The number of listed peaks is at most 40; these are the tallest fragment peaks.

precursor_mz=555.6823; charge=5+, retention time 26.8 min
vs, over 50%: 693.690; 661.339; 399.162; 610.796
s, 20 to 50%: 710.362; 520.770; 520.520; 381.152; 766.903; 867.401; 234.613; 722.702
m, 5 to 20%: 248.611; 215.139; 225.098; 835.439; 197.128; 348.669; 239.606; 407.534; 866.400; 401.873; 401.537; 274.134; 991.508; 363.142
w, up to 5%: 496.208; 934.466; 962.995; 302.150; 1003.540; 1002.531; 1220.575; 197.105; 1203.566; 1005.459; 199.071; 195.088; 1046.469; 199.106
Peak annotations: {"y4+++": 197.105, "y11": 1220.575, "y11++": 610.796, "y11+++": 407.534, "y13++": 710.362, "y14++": 766.903, "y15++": 835.439, "y19++": 991.508, "y19+++": 661.339, "y20+++": 693.690, "y21+++": 722.702, "b2": 225.098, "b4": 399.162, "b5++": 248.611, "b7++": 348.669, "b20++": 962.995, "y9-NH3": 1005.459, "y11-NH3": 1203.566, "b4-H2O": 381.152, "b5-H2O++": 239.606, "internal-PT": 199.106}
Peptide call: HSSSPLSPGGPTHLAKPTATSSSERER (near certain, 99%)
PTMs: none | Cleavages seen: 12 of 26 | Organism: Mus musculus | Stretches of unproven order: H1-S2, G9-T12, A15-K16, P17-T20, E24-R27

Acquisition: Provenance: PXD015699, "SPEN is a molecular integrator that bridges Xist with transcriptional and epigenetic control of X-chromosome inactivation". Sample: Mus musculus. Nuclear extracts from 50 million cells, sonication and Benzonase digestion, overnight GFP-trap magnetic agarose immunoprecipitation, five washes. Experimental condition: material: nuclear extract; extract: GFP-trap immunoprecipitate. Proteins were cut into peptides with trypsin. Instrument: Q Exactive HF-X (fragmentation by HCD).